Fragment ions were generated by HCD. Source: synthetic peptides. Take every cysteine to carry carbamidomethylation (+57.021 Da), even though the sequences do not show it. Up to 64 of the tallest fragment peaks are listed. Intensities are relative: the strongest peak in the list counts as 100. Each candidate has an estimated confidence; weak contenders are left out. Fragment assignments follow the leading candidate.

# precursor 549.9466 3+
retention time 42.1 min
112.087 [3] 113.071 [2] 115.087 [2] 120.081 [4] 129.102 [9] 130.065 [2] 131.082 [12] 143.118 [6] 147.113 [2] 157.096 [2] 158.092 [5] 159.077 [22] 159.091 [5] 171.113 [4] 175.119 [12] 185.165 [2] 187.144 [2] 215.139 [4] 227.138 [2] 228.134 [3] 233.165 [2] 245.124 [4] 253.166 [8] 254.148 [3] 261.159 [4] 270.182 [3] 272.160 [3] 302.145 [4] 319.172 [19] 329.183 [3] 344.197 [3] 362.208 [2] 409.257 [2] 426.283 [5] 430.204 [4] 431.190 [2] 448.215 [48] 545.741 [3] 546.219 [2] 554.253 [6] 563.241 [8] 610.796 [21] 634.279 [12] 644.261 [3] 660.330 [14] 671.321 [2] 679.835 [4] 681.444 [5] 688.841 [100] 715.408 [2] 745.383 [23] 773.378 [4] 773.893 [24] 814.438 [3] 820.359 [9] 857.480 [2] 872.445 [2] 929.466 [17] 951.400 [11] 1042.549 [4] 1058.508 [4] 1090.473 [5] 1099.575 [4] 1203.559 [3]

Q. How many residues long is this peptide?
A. Peptide length = 15 residues.

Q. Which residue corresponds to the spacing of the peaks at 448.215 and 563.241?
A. It works out to 115.026, which fits aspartate (D) (residue mass 115.027).

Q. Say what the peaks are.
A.
mz,ion
175.119,y1 +R
319.172,y3 +GS
448.215,y4 +E
563.241,y5 +D
634.279,y6 +A
820.359,y7 +W
951.400,y8 +M
554.253,y9 2+ +R
610.796,y10 2+ +I
660.330,y11 2+ +V
688.841,y12 2+ +G
745.383,y13 2+ +L
773.893,y14 2+ +G
159.077,b2 +TG
272.160,b3 +L
329.183,b4 +G
158.092,y1-NH3
245.124,y2-NH3
302.145,y3-NH3
430.204,y4-H2O
431.190,y4-NH3
546.219,y5-NH3
1090.473,y9-NH3
545.741,y9-NH3 2+
1203.559,y10-NH3
679.835,y12-H2O 2+
254.148,b3-H2O
131.082,a2
129.102,GV-CO internal
143.118,GL-CO internal
157.096,GV internal
171.113,GL internal
228.134,GLG internal
270.182,LGV internal
426.283,GVIR internal
112.087,immonium R-NH3
159.091,immonium W

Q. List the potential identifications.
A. TGLGVIRMWADEGSR (prob. 0.99)

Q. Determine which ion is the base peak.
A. m/z 688.841 is identified as y12 2+, representing the last 12 residues (GVIRMWADEGSR), charge 2+.

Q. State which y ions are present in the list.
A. y1, y3, y4, y5, y6, y7, y8, y9, y10, y11, y12, y13 and y14.

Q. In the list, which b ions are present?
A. b2, b3 and b4.